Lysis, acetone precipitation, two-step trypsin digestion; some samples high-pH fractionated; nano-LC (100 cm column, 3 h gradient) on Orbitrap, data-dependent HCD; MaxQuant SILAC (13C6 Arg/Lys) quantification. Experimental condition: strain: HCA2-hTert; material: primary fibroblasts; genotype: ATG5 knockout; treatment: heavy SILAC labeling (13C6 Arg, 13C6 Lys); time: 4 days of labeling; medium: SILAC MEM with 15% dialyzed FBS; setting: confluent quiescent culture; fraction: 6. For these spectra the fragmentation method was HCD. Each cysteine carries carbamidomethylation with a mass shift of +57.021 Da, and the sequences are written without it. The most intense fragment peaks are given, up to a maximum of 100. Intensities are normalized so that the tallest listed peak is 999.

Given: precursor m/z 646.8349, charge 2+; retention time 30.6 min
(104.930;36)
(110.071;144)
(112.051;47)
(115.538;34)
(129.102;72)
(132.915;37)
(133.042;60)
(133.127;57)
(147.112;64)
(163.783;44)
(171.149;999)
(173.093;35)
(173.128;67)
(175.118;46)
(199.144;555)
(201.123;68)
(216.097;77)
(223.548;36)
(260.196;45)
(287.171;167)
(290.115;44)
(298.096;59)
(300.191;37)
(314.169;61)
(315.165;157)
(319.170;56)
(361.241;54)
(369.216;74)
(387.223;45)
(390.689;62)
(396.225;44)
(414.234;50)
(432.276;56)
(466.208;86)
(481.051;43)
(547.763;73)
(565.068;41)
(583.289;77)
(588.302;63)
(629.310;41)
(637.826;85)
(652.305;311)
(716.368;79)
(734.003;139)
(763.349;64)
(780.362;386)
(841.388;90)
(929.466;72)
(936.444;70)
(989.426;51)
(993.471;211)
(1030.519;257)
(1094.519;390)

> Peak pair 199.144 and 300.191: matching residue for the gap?
The step is 101.047; threonine (T) has residue mass 101.048 and matches it.

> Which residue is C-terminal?
Arginine [R].

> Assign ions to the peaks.
* 171.149 = a2
* 173.128 = int(VT-CO)
* 175.118 = y1
* 199.144 = b2
* 201.123 = int(VT)
* 216.097 = int(QS)
* 300.191 = b3
* 315.165 = int(VQS)
* 319.170 = y3
* 390.689 = y7^2+
* 396.225 = b5-H2O
* 414.234 = b5
* 466.208 = y4
* 547.763 = y11^2+
* 588.302 = y12-H2O^2+
* 637.826 = p-H2O^2+
* 652.305 = y6
* 716.368 = y7-CH4SO
* 763.349 = y7-NH3
* 780.362 = y7
* 936.444 = y9
* 993.471 = y10
* 1030.519 = y11-CH4SO
* 1094.519 = y11

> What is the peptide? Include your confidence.
#1 VVTGGVQSVM[+15.9949]GSR - 0.99